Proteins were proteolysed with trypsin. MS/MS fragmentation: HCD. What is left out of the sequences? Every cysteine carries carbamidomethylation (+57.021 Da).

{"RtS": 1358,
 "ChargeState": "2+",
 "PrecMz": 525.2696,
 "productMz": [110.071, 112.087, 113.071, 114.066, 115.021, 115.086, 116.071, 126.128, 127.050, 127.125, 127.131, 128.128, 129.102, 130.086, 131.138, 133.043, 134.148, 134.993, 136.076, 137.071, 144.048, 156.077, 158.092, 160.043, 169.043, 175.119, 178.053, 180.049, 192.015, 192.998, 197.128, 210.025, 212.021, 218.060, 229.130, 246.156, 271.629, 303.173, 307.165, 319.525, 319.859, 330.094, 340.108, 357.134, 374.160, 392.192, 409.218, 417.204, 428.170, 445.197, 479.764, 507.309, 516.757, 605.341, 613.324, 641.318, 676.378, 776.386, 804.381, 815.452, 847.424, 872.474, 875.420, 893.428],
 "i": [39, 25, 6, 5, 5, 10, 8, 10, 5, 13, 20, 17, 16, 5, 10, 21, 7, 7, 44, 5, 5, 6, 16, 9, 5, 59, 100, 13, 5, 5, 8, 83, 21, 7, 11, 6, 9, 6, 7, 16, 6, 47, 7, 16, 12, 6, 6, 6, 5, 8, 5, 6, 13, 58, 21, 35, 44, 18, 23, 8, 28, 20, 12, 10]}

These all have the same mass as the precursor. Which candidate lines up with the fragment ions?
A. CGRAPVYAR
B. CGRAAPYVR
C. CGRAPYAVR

Candidate A. Series b and y, matched ions: 13 for A, 8 for B and 9 for C.

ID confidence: 0.99
Annotated peaks: 175.119 y1 | 605.341 y5 | 676.378 y6 | 136.076 immonium Y | 641.318 b6 | 847.424 a8 | 112.087 immonium R-NH3 | 804.381 b7 | 133.043 a1 | 613.324 a6 | 872.474 y8-NH3 | 776.386 a7 | 158.092 y1-NH3 | 357.134 b3-NH3 | 516.757 precursor-NH3^2+ | 875.420 b8 | 374.160 b3 | 229.130 y2-NH3 | 271.629 b5^2+ | 445.197 b4 | 815.452 y7-NH3 | 197.128 internal PV | 218.060 b2 | 409.218 y3 | 417.204 a4 | 246.156 y2 | 392.192 y3-NH3 | 303.173 y5^2+ | 428.170 b4-NH3